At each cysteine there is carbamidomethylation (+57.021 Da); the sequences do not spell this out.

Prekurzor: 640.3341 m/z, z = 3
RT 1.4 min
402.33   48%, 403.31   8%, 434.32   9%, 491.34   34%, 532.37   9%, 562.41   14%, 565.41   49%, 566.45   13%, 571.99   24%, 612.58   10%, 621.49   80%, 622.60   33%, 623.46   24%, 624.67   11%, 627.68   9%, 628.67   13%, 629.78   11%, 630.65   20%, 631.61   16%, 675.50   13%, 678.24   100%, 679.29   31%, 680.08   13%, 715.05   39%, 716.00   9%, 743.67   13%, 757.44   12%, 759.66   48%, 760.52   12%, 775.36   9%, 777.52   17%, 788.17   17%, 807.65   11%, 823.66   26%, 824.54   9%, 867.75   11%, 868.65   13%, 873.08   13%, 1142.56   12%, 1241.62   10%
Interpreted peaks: {"y4": 402.33, "y4 isotope": 403.31, "y5": 565.41, "y5 isotope": 566.45, "b10++": 571.99, "b11-H2O++": 612.58, "b11++": 621.49, "b12++ or y6": 678.24, "b13++": 759.66, "y7": 777.52, "b14++": 788.17, "b15++": 823.66, "b16++": 873.08, "b10": 1142.56, "b11": 1241.62}
Ranked matches:
* LATQNEWEGLVIYGAVR | fairly high
Modified residues: none
Mass error: -7.5 ppm
Cleavages seen: 7 of 16
Neutral mass: 1917.980 Da
Order not shown by the fragments: L1-L10

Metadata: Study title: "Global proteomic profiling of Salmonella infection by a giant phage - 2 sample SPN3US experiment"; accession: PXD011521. Protease for the digest: trypsin. Run on LTQ Orbitrap Velos. Fragments were measured at unit resolution, so match them within 0.5 m/z.